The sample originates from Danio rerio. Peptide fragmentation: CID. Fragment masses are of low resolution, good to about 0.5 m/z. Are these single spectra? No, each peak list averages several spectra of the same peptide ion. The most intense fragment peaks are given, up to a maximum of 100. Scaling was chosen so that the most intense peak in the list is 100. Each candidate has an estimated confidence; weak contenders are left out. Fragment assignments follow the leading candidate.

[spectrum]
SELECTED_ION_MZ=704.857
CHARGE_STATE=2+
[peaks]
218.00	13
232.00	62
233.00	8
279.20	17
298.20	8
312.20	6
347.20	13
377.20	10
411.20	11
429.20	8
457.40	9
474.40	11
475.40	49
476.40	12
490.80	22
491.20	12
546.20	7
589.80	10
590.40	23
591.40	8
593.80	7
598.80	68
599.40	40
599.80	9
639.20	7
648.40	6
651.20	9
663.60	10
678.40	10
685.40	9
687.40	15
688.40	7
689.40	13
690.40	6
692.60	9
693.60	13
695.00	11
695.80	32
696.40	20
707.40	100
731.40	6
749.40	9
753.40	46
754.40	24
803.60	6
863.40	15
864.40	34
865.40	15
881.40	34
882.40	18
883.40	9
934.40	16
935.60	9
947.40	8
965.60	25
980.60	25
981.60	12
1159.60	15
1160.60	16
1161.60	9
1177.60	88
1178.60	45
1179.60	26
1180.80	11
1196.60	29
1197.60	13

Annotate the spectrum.
232.00 (y2 +GR), 347.20 (y3 +D), 475.40 (y4 +K), 590.40 (y5 +D), 753.40 (y6 +Y), 377.20 (y6++), 881.40 (y7 +Q), 980.60 (y8 +V), 490.80 (y8++), 1196.60 (y10 +SE), 598.80 (y10++), 648.40 (y11++ +V), 429.20 (b4), 934.40 (b8), 1177.60 (b10 +KD), 863.40 (y7-H2O), 546.20 (y9-H2O++), 411.20 (b4-H2O), 1159.60 (b10-H2O), 1160.60 (b10-NH3), 695.80 (parent-H2O++), 476.40 (y4 M+1), 591.40 (y5 M+1), 754.40 (y6 M+1), 882.40 (y7 M+1), 935.60 (b8 M+1), 981.60 (y8 M+1), 1161.60 (b10-NH3 M+1), 1178.60 (b10 M+1), 1197.60 (y10 M+1)

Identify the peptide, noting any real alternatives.
LVSEVQYDKDGR
P(correct): 99%
Close rivals: none found

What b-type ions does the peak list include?
b4, b8 and b10.